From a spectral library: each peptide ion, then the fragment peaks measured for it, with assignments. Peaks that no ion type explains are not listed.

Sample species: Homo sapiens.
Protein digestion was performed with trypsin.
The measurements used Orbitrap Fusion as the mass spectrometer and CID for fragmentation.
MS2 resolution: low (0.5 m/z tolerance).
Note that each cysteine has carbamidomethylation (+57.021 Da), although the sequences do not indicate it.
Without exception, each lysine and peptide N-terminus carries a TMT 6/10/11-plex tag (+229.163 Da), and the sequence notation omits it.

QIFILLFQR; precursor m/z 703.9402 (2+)
    330.15	21 <a(1)>
    358.20	71 <b(1)>
    471.19	40 <b(2)>
    590.36	20 <a(3)>
    618.34	41 <b(3)>
    676.41	45 <y(5)>
    695.30	78 <precursor-H2O^2+>
    731.32	56 <b(4)>
    732.36	20 <b(4) isotope>
    789.52	46 <y(6)>
    844.54	86 <b(5)>
    936.59	100 <y(7)>
    957.66	69 <b(6)>
    1049.68	93 <y(8)>
    1232.89	19 <b(8)>
Reliability: 0.99